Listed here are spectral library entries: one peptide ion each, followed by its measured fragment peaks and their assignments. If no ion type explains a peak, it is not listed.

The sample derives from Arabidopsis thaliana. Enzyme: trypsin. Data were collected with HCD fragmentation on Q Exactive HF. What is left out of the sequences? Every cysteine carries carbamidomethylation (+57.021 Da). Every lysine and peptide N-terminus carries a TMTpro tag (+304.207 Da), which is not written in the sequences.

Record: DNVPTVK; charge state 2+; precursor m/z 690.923
-----
305.214:23 <whole tag>
420.241:34 <b1>
451.320:51 <y1>
506.290:9 <a2>
534.285:61 <b2>
550.389:16 <y2>
605.358:54 <a3>
633.354:72 <b3>
651.437:7 <y3>
682.411:3 <precursor-NH3^2>
730.407:3 <b4>
730.482:5 <y4-H2O>
748.489:100 <y4>
813.440:3 <b5-H2O>
831.453:10 <b5>
847.557:5 <y5>
902.529:3 <a6>
912.512:3 <b6-H2O>
930.523:8 <b6>
961.599:6 <y6>
-----
Estimated confidence: very strong, 99%